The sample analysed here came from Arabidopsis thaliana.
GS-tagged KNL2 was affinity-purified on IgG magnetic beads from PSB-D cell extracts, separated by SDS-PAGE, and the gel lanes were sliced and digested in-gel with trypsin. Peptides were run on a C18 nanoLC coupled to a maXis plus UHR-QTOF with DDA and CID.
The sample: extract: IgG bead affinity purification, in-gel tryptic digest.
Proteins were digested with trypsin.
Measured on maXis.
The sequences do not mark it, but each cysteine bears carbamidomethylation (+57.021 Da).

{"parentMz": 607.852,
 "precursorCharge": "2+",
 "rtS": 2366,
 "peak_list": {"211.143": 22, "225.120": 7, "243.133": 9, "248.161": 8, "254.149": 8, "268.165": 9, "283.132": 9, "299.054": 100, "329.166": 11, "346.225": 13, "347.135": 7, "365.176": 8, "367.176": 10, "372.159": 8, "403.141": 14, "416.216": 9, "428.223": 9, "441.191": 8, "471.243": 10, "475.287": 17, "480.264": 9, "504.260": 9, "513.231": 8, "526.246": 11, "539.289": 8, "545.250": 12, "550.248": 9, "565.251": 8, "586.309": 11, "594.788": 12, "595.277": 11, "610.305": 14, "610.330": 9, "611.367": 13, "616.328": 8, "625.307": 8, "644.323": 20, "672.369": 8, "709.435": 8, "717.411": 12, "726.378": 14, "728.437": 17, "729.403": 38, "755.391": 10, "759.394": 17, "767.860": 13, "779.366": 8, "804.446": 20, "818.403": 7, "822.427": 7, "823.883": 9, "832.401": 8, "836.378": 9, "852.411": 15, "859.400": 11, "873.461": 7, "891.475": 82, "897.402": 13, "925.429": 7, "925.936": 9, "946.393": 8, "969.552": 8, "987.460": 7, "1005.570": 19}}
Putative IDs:
  LPLSSLEAGVTK, confident
PTMs: none
Monoisotopic mass: 1213.6918 Da
Residues the ladder does not order: L1-P2, A8-V10, T11-K12
Assigned peaks: b2 211.143, y2 248.161, y5 475.287, y6-H2O 586.309, b6 611.367, y7 717.411, y8 804.446, y9-H2O 873.461, y9 891.475